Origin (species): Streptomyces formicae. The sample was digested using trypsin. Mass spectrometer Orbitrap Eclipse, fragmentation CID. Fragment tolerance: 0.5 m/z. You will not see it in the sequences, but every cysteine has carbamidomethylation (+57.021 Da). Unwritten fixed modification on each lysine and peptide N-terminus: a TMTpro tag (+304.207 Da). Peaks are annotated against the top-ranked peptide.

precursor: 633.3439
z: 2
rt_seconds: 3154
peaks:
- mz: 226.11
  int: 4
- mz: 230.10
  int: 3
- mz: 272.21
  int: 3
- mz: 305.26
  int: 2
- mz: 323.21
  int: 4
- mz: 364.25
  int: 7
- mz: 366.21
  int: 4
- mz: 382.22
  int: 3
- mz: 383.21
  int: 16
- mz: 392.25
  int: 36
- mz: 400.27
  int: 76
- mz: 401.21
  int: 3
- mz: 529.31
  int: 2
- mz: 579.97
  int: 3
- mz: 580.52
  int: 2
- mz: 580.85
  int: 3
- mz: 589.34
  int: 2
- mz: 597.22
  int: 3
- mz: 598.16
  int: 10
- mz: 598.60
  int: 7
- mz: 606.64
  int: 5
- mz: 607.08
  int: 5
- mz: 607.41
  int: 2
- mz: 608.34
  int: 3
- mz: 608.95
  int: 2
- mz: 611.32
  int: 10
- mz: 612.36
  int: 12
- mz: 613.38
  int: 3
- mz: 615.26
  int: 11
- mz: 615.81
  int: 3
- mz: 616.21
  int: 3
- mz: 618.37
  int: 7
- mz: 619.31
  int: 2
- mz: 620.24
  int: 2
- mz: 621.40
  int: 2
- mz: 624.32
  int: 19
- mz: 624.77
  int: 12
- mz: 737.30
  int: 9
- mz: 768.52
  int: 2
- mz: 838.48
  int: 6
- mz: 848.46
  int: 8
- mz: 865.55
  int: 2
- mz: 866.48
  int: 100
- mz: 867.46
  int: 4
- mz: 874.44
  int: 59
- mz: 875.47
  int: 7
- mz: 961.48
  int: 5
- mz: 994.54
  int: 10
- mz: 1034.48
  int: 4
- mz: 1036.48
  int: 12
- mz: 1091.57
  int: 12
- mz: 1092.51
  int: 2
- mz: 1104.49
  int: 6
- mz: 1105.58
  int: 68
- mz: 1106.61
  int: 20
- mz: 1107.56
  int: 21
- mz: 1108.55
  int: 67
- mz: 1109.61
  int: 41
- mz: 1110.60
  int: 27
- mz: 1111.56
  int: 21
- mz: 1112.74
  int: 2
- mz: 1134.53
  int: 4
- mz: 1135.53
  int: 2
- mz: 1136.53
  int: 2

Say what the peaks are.
364.25,a1
382.22,y3-H2O
383.21,y3-NH3
392.25,b1
400.27,y3
401.21,y3 13C
529.31,y4
608.34,a3
612.36,y5-H2O
618.37,b3-H2O
624.32,p-H2O(2+)
737.30,b4
838.48,a5
848.46,b5-H2O
866.48,b5
867.46,b5 13C
874.44,y7
875.47,y7 13C
1091.57,b7
1092.51,b7 13C

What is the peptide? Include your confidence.
SPFTEPQR - 90%